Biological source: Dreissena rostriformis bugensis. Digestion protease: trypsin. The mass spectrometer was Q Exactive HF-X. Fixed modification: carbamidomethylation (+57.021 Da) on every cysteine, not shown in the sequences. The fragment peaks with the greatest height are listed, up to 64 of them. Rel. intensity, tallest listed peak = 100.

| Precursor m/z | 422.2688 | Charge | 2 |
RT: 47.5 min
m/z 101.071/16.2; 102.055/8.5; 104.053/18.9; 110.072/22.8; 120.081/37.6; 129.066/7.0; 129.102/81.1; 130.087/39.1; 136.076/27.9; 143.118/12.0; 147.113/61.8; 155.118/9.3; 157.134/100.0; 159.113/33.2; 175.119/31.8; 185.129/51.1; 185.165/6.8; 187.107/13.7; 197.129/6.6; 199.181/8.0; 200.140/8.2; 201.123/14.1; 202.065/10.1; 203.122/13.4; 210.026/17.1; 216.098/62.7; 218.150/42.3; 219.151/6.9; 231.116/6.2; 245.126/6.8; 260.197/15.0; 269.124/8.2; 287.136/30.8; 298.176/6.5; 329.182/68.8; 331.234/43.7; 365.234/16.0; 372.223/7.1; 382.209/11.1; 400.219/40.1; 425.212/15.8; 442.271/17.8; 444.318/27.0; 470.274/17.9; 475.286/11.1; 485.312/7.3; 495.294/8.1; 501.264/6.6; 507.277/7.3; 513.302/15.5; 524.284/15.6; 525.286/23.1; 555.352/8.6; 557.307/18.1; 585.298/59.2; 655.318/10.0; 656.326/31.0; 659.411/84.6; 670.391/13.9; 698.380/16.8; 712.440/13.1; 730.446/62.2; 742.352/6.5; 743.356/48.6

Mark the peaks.
y1 147.113, y2 218.150, y3 331.234, y4 444.318, y6 659.411, y7 730.446, b2 185.129, b4 400.219, b5 513.302, y1-H2O 129.102, y1-NH3 130.087, y2-H2O 200.140, y2-NH3 201.123, y5-NH3 555.352, y7-H2O 712.440, b4-H2O 382.209, b5-H2O 495.294, a2 157.134, a4 372.223, a5 485.312, internal ASQ-H2O 269.124, internal ASQ 287.136, internal SQI 329.182, imm Q 101.071, y2 M+1 219.151

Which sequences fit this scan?
LASQIIAK
Estimated probability: 99%

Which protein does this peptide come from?
N-acetylgalactosamine kinase (DPMN_060696, A0A9D4C6E5, Dreissena polymorpha), residues 250 to 257 (other genes whose proteins hold it: 1).